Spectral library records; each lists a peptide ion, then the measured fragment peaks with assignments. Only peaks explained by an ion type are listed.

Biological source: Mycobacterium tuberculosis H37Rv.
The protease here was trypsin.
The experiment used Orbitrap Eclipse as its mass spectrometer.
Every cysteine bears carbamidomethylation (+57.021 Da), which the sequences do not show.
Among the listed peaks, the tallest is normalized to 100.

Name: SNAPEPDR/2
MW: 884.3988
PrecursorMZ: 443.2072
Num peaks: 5
175.119 100 y1
202.082 69 b2
387.197 39 y3
516.244 28 y4
613.298 63 y5
How sure: confident, 99%

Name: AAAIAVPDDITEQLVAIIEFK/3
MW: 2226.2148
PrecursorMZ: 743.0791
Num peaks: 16
115.086 26 a2
214.119 47 b3
284.194 35 IAV internal
294.179 40 y2
299.208 33 a4
327.202 74 b4
328.115 93 PDD internal
398.238 79 b5
405.216 39 y3-18
423.224 50 y3
497.304 36 b6
536.306 52 y4
649.391 46 y5
720.428 100 y6
932.579 56 y8
1290.720 40 y11
How sure: confident, 99%

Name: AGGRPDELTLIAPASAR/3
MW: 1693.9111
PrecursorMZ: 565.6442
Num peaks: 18
175.119 15 y1
251.143 40 y5^2+
333.191 25 y3
387.200 9 y4-17
404.225 9 y4
440.221 20 b9-18^2+
449.225 12 b9^2+
496.761 15 b10-18^2+
501.280 100 y5
572.317 62 y6
683.311 17 b7
685.402 44 y7
796.399 12 b8
798.481 13 y8
879.434 32 b9-18
897.443 34 b9
982.529 10 a10
1010.529 49 b10
How sure: confident, 99%

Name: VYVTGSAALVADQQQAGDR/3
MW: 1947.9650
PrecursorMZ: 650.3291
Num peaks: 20
136.075 45 imm. Y
175.119 25 y1
235.144 64 a2
263.139 56 b2
347.167 31 y3
362.208 9 b3
418.205 35 y4
529.241 12 y5-17
546.264 35 y5
674.323 38 y6
731.376 15 b8-18
749.381 33 b8
785.354 19 y7-17
802.381 32 y7
862.467 19 b9
917.407 70 y8
971.420 16 y9-17
988.444 100 y9
1087.511 39 y10
1200.593 15 y11
How sure: confident, 99%

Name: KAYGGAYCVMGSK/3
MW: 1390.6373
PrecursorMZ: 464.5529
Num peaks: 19
129.102 31 y1-18
130.086 13 y1-17
133.043 16 imm. C(cam)
136.076 100 imm. Y
147.112 18 y1
200.141 7 b2
234.145 13 y2
278.117 7 YGG internal
291.167 38 y3
349.151 13 AYGG internal
422.208 56 y4
477.242 12 b5
520.288 14 a6
521.278 37 y5
548.285 55 b6
681.310 39 y6
683.349 9 a7
711.348 20 b7
844.377 8 y7
How sure: confident, 99%